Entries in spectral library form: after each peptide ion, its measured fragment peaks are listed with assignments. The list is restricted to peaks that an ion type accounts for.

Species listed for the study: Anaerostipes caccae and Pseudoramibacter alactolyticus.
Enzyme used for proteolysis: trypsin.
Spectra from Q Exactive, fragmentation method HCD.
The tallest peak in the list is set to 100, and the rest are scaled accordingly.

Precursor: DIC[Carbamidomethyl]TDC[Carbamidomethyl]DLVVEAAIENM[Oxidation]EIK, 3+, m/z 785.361
201.124 (rel. 100) (a2)
229.118 (rel. 53) (b2)
272.125 (rel. 18) (EAA internal)
300.158 (rel. 16) (VEA internal)
377.111 (rel. 19) (C[Carbamidomethyl]TD internal)
389.150 (rel. 38) (b3)
586.323 (rel. 18) (y5-CH4SO)
650.319 (rel. 39) (y5)
715.365 (rel. 46) (y6-CH4SO)
765.254 (rel. 21) (b6)
779.361 (rel. 71) (y6)
880.278 (rel. 44) (b7)
892.450 (rel. 81) (y7)
899.481 (rel. 40) (y8-CH4SO)
963.485 (rel. 52) (y8)
970.519 (rel. 29) (y9-CH4SO)
993.364 (rel. 54) (b8)
1034.518 (rel. 48) (y9)
1092.444 (rel. 54) (b9)
1163.564 (rel. 57) (y10)
1262.631 (rel. 30) (y11)
Est. probability: 99%

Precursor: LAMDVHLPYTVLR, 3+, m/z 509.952
110.072 (rel. 31) (imm(H))
136.076 (rel. 10) (imm(Y))
136.089 (rel. 2) (y2-NH3++)
157.134 (rel. 28) (a2)
173.130 (rel. 3) (TV-CO internal)
175.090 (rel. 4) (AM-CO internal)
175.119 (rel. 10) (y1)
185.128 (rel. 15) (b2)
201.123 (rel. 6) (TV internal)
203.085 (rel. 3) (AM internal)
223.156 (rel. 8) (HL-CO internal)
237.135 (rel. 11) (VH internal)
247.074 (rel. 5) (MD internal)
251.150 (rel. 9) (HL internal)
261.122 (rel. 2) (PY internal)
288.203 (rel. 3) (y2)
318.112 (rel. 6) (AMD internal)
350.219 (rel. 7) (VHL internal)
352.162 (rel. 6) (DVH internal)
362.170 (rel. 3) (PYT internal)
374.723 (rel. 3) (y6++)
431.192 (rel. 2) (b4)
483.201 (rel. 15) (MDVH internal)
488.317 (rel. 5) (y4)
499.790 (rel. 7) (y8++)
549.323 (rel. 4) (y9++)
639.327 (rel. 4) (a6)
651.379 (rel. 6) (y5)
667.321 (rel. 11) (b6)
672.356 (rel. 6) (y11++)
707.872 (rel. 6) (y12++)
748.436 (rel. 100) (y6)
861.521 (rel. 33) (y7)
998.586 (rel. 12) (y8)
Est. probability: 99%

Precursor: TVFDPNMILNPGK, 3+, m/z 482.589
104.053 (rel. 32) (imm(M))
120.081 (rel. 24) (imm(F))
129.102 (rel. 16) (y1-H2O)
130.087 (rel. 6) (y1-NH3)
147.113 (rel. 13) (y1)
155.081 (rel. 3) (PG internal)
173.128 (rel. 82) (a2)
183.114 (rel. 3) (b2-H2O)
184.108 (rel. 7) (PN-CO internal)
199.181 (rel. 4) (IL-CO internal)
201.124 (rel. 29) (b2)
204.134 (rel. 16) (y2)
212.103 (rel. 31) (PN internal)
227.176 (rel. 4) (IL internal)
228.134 (rel. 7) (LN internal)
235.108 (rel. 5) (FD-CO internal)
263.104 (rel. 3) (FD internal)
283.176 (rel. 6) (y3-H2O)
301.187 (rel. 100) (y3)
327.129 (rel. 4) (DPN internal)
343.142 (rel. 8) (PNM internal)
397.217 (rel. 4) (y4-H2O)
398.203 (rel. 8) (y4-NH3)
415.231 (rel. 23) (y4)
445.207 (rel. 2) (b4-H2O)
463.220 (rel. 12) (b4)
474.198 (rel. 4) (FDPN internal)
528.316 (rel. 41) (y5)
641.396 (rel. 18) (y6)
656.294 (rel. 3) (b6-H2O)
674.311 (rel. 12) (b6)
772.424 (rel. 6) (y7)
805.347 (rel. 7) (b7)
886.475 (rel. 4) (y8)
983.528 (rel. 4) (y9)
Est. probability: 99%

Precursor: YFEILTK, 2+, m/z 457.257
74.061 (rel. 8) (imm(T))
84.045 (rel. 6) (imm(E-H2O))
84.081 (rel. 22) (imm(K-NH3))
86.097 (rel. 100) (imm(L/I))
102.056 (rel. 9) (imm(E))
120.081 (rel. 26) (imm(F))
129.103 (rel. 18) (y1-H2O)
130.086 (rel. 11) (y1-NH3)
136.076 (rel. 82) (imm(Y))
147.113 (rel. 12) (y1)
199.181 (rel. 6) (IL-CO internal)
215.140 (rel. 7) (LT internal)
227.177 (rel. 3) (IL internal)
243.134 (rel. 5) (EI internal)
248.161 (rel. 15) (y2)
249.124 (rel. 3) (FE-CO internal)
277.118 (rel. 9) (FE internal)
283.145 (rel. 21) (a2)
311.142 (rel. 4) (b2)
343.236 (rel. 4) (y3-H2O)
361.245 (rel. 10) (y3)
390.200 (rel. 5) (FEI internal)
474.329 (rel. 4) (y4)
585.357 (rel. 4) (y5-H2O)
603.373 (rel. 15) (y5)
750.434 (rel. 9) (y6)
Est. probability: 99%

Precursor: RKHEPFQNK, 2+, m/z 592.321
84.081 (rel. 52) (imm(K-NH3))
129.102 (rel. 85) (y1-H2O)
130.087 (rel. 24) (y1-NH3)
147.113 (rel. 43) (y1)
244.127 (rel. 23) (y2-NH3)
261.156 (rel. 85) (y2)
285.202 (rel. 20) (b2)
372.187 (rel. 27) (y3-NH3)
422.258 (rel. 34) (b3)
519.265 (rel. 32) (b8++)
551.304 (rel. 100) (b4)
583.800 (rel. 24) (prec-NH3++)
633.330 (rel. 45) (y5)
795.424 (rel. 44) (b6)
923.472 (rel. 50) (b7)
1037.507 (rel. 31) (b8)
Est. probability: 99%